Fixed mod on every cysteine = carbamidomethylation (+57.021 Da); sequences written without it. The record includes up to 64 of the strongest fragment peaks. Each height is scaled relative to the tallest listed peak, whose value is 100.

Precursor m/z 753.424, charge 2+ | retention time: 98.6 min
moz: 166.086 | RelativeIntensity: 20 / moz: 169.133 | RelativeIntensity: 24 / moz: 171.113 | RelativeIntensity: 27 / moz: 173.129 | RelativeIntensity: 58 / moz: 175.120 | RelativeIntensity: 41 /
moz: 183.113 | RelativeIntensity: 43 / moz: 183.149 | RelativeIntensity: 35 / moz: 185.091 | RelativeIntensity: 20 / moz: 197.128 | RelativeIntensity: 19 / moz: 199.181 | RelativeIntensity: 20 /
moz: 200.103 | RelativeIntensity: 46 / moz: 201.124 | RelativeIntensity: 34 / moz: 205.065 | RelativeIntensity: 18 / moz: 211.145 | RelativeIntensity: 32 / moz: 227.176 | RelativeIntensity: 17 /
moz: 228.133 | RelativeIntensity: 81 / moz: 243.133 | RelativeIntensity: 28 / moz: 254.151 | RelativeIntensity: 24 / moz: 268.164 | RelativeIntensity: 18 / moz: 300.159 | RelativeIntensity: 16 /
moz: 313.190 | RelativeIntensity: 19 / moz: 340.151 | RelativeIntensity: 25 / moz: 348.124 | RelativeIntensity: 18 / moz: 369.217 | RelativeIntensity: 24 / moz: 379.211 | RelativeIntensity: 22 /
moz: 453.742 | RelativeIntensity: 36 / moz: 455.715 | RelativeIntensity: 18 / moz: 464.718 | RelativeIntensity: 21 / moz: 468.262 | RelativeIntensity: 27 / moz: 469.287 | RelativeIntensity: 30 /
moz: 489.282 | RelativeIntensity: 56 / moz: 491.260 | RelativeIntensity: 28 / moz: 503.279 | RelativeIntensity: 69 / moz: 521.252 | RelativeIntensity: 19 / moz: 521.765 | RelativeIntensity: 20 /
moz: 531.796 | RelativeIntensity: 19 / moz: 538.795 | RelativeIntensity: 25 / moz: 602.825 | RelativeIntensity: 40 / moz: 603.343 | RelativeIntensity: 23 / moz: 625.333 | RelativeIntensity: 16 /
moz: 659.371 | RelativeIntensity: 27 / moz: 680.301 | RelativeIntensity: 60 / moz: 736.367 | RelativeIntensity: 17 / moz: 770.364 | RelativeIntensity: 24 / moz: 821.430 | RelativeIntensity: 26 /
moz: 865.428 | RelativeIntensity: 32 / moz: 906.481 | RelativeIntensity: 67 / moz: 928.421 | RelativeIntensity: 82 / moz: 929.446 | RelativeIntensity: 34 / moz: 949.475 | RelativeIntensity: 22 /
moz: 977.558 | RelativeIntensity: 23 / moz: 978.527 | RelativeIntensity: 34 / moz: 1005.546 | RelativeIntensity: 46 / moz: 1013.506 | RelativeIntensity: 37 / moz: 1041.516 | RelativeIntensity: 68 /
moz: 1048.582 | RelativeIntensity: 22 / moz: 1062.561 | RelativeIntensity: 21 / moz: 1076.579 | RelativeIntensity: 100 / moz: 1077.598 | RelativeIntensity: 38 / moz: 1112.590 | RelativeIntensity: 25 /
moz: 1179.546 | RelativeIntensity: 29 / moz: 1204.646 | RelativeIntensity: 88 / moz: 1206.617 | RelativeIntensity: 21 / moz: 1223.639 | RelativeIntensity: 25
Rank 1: AAIGRPPENVAQLLG, probability 98%
Modifications: none | Intensity explained: 29% | Cleavages seen: 7 of 14 | Taxon: Cupriavidus metallidurans | Residues whose order the peaks leave open: A1-G4, P6-N9, L14-G15
Assigned peaks: 313.190 b4, 469.287 b5, 906.481 b9, 453.742 b9++, 1005.546 b10, 503.279 b10++, 1076.579 b11, 538.795 b11++, 1204.646 b12, 602.825 b12++, 659.371 b13++, 171.113 y2-H2O, 977.558 a10, 1048.582 a11

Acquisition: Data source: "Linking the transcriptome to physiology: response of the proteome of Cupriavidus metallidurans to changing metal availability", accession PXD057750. The analysed material came from Cupriavidus metallidurans CH34. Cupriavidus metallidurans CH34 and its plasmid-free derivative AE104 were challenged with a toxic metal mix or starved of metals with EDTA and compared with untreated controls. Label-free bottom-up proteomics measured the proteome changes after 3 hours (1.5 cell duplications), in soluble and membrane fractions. Sample details: medium: Tris-buffered mineral salt medium with sodium gluconate. Enzyme used for proteolysis: trypsin. Acquisition: HCD on Orbitrap Exploris 480.